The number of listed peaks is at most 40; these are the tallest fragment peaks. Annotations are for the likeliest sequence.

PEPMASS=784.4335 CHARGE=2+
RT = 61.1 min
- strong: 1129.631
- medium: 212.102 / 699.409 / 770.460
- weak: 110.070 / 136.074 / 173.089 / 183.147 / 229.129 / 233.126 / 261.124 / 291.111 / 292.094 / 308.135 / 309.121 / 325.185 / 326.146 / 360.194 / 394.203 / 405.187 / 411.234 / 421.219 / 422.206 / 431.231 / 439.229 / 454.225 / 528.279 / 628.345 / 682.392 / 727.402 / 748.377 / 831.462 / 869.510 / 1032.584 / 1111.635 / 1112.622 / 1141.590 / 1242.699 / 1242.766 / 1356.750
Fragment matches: y7 = 699.409 | y8 = 770.460 | y9 = 869.510 | y10 = 1032.584 | y11 = 1129.631 | y12 = 1242.699 | y13 = 1356.750 | y14^2 = 727.402 | b2 = 212.102 | b3 = 326.146 | b4 = 439.229 | y7-NH3 = 682.392 | y11-H2O = 1111.635 | y11-NH3 = 1112.622 | b3-H2O = 308.135 | b3-NH3 = 309.121 | b4-H2O = 421.219 | b4-NH3 = 422.206 | a4 = 411.234 | PY-CO internal = 233.126 | PY internal = 261.124 | PNL internal = 325.185 | PYVAP internal = 528.279 | Imm-Y = 136.074
ID: NPNLPYVAPISGGLR
Reliability: 99%
Mods: none
Molecular formula: C71H114N20O20
Calculated mass: 1566.8518 Da
Precursor mass error: +0.4 ppm
Bond coverage: 8 of 14

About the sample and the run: Source organism: Cyprinus carpio. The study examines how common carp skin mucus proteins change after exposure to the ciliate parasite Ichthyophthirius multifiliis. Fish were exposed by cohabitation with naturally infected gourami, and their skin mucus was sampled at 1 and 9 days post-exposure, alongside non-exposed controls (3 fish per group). Conditions of this sample: material: skin mucus; treatment: non-exposed control; group: non-exposed control. Protein cleavage by trypsin. Data were collected on TripleTOF 5600.